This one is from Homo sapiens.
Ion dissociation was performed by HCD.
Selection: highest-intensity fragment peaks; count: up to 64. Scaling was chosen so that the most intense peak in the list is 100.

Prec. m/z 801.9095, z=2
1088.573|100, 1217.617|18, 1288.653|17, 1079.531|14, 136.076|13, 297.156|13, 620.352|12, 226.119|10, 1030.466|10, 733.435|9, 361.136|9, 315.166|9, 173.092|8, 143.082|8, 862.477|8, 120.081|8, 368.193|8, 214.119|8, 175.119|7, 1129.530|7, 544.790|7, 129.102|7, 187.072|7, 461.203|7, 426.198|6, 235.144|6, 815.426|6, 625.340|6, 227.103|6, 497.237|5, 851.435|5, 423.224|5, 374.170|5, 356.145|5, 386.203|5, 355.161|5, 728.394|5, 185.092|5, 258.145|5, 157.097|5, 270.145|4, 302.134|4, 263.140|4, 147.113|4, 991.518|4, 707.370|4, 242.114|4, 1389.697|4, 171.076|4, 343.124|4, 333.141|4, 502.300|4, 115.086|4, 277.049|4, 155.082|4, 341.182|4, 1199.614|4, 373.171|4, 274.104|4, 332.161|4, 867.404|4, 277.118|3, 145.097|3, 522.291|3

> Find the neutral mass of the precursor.
1601.804 Da, calculated as (m/z − 1.00728) × 2.

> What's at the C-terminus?
Arginine (R)

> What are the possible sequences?
AAATAEPEEIGFQIR
Estimated probability: 0.99
Other candidates: -

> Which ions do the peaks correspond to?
{"115.086": "a2", "120.081": "F immonium", "143.082": "b2", "145.097": "int(AT-CO)", "155.082": "int(AT-H2O)", "173.092": "int(AT)", "175.119": "y1", "214.119": "b3", "227.103": "int(EP)", "297.156": "b4-H2O", "302.134": "int(TAE)", "315.166": "b4", "356.145": "int(EPE)", "368.193": "b5-H2O", "373.171": "int(ATAE)", "386.203": "b5", "497.237": "b6-H2O", "544.790": "y9 2+", "620.352": "y5", "733.435": "y6", "862.477": "y7", "991.518": "y8", "1088.573": "y9", "1199.614": "y10-H2O", "1217.617": "y10", "1288.653": "y11", "1389.697": "y12"}

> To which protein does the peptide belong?
Talin-2 (TLN2, Q9Y4G6), residues 1904 to 1918.